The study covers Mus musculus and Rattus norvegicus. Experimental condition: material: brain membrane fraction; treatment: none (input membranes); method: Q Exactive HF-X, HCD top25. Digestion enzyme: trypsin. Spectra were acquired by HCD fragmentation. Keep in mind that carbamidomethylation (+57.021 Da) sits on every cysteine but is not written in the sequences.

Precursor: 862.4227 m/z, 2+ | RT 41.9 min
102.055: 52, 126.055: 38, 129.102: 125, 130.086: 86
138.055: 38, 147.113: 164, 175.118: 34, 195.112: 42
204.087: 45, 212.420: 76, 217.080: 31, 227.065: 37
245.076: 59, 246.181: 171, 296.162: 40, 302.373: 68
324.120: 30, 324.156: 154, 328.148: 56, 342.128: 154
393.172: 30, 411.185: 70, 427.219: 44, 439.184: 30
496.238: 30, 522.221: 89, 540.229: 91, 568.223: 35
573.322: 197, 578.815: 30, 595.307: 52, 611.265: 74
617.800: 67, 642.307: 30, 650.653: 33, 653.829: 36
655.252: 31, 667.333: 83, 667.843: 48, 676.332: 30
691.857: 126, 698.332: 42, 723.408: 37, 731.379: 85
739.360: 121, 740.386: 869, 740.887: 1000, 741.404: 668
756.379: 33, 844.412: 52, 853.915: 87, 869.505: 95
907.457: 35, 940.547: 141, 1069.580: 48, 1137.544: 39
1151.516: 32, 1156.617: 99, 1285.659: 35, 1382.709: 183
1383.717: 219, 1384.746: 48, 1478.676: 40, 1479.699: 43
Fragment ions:
* 102.055 = immonium E
* 129.102 = y1-H2O
* 130.086 = y1-NH3
* 147.113 = y1
* 195.112 = int(PP)
* 217.080 = a2
* 227.065 = b2-H2O
* 245.076 = b2
* 246.181 = y2
* 324.120 = b3-H2O
* 324.156 = int(EPP)
* 328.148 = int(PTE)
* 342.128 = b3
* 411.185 = a4
* 427.219 = int(PTEV)
* 439.184 = b4
* 496.238 = int(PAPTE)
* 540.229 = a5
* 568.223 = b5
* 573.322 = y5
* 578.815 = y11²⁺
* 595.307 = int(PAPTEV)
* 611.265 = int(PPESEA)
* 642.307 = int(PESEAK)
* 655.252 = b6
* 691.857 = y13²⁺
* 723.408 = y7-H2O
* 731.379 = y14-H2O²⁺
* 740.386 = y14²⁺
* 740.887 = y14²⁺+i
* 741.404 = y7
* 853.915 = p-NH3²⁺
* 869.505 = y8
* 940.547 = y9
* 1069.580 = y10
* 1151.516 = b11
* 1156.617 = y11
* 1285.659 = y12
* 1382.709 = y13
* 1383.717 = y13+i
* 1478.676 = b14
* 1479.699 = b14+i
Call: [Formyl]-SEPPESEAKPAPTEVK
Probability: 0.60
Alternative assignments: S[Formyl]EPPESEAKPAPTEVK 0.25
From protein: Neural cell adhesion molecule 1 (Ncam1, P13595); Protein positions: 1084-1099; Taxon: Mus musculus; Precursor neutral mass: 1722.831 Da